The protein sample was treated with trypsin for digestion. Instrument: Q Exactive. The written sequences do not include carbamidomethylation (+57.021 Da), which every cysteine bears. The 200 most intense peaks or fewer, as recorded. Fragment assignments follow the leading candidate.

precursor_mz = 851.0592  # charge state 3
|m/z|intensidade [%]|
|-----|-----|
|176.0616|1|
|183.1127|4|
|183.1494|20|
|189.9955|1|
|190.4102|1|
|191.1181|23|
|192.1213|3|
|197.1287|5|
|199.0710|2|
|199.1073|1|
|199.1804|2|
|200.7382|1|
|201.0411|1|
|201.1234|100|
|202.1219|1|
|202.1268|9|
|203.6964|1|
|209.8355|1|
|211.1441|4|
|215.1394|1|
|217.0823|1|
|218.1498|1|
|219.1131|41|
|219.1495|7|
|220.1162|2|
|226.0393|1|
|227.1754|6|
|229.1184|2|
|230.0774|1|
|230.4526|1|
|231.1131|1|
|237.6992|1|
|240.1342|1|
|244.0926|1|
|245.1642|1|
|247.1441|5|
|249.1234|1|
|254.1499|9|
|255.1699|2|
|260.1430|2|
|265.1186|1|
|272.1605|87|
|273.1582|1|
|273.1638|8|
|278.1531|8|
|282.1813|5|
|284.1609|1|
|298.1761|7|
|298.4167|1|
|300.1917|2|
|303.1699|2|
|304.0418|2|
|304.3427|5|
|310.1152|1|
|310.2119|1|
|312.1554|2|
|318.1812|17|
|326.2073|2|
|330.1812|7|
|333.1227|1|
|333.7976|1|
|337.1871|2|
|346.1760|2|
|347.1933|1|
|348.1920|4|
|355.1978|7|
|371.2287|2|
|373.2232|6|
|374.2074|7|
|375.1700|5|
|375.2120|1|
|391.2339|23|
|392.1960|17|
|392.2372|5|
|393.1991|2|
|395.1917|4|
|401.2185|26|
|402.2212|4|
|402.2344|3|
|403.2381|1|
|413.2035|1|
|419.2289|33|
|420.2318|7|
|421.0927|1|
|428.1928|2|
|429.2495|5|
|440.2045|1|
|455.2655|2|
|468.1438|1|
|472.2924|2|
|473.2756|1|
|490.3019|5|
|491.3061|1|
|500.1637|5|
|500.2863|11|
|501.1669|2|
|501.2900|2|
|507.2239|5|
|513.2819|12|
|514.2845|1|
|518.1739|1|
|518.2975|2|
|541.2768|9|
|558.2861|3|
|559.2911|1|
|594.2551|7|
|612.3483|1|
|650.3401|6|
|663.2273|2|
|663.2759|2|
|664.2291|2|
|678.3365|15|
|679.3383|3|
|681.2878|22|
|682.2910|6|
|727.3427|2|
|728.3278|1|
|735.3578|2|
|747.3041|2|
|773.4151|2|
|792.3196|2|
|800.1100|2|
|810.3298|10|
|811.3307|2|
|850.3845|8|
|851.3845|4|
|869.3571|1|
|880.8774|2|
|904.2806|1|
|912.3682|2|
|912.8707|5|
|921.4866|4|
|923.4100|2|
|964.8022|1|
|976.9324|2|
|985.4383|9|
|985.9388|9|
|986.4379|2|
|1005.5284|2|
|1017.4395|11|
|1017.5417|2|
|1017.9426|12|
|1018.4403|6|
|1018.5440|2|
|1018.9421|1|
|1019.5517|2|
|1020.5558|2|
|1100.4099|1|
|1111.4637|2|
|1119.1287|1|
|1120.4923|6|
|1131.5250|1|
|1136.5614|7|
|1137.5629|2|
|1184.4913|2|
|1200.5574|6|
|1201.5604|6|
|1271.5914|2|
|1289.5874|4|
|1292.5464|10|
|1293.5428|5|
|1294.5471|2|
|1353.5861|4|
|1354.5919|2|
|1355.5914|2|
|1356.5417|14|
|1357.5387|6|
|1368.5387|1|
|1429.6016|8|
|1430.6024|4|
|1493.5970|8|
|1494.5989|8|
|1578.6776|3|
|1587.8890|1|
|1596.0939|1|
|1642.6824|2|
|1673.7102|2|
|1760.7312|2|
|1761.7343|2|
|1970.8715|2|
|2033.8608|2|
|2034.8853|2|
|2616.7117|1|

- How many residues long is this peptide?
  Length: 23 residues.

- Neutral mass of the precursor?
  2550.156 Da = 3 × (m/z − 1.00728).

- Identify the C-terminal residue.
  Lysine [K].

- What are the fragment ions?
  b2-H2O 183.1127, int PI-CO 183.1494, int AF-CO 191.1181, int AF-CO M+1 192.1213, int VP 197.1287, int ES-H2O 199.0710, b2 201.1234, b2 M+1 202.1268, int PI 211.1441, int ES 217.0823, int AF 219.1131, int FV-CO 219.1495, int AF M+1 220.1162, int DN 230.0774, int FV 247.1441, b3-H2O 254.1499, y2-H2O 260.1430, b3 272.1605, b3 M+1 273.1638, y2 278.1531, int PIS 298.1761, int HGD 310.1152, int VPI 310.2119, int VAF 318.1812, int PISG 355.1978, y3-NH3 375.1700, a4 391.2339, y3 392.1960, a4 M+1 392.2372, y3 M+1 393.1991, b4-H2O 401.2185, b4-H2O M+1 402.2212, b4 419.2289, b4 M+1 420.2318, a5 490.3019, a5 M+1 491.3061, b5-H2O 500.2863, b5-H2O M+1 501.2900, y4 507.2239, b5 518.2975, int PISGW 541.2768, y5 594.2551, y6-H2O 663.2759, int PISGWH 678.3365, int PISGWH M+1 679.3383, y6 681.2878, y6 M+1 682.2910, y13++ 747.3041, y7-H2O 792.3196, y7 810.3298, y7 M+1 811.3307, y16++ 912.3682, y8 923.4100, y18-CH4SO++ 985.4383, y18-CH4SO++ M+1 985.9388, y18-CH4SO++ M+2 986.4379, y18++ 1017.4395, y18++ M+1 1017.9426, y18++ M+2 1018.4403, y18++ M+3 1018.9421, y10-CH4SO 1120.4923, y10 1184.4913, y12-CH4SO 1292.5464, y12-CH4SO M+1 1293.5428, y12-CH4SO M+2 1294.5471, y12 1356.5417, y12 M+1 1357.5387, y13-CH4SO 1429.6016, y13-CH4SO M+1 1430.6024, y13 1493.5970, y13 M+1 1494.5989, y18 2033.8608

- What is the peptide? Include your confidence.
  {"TVAFVPISGWHGDNM(ox)LESSDNMK": "99%"}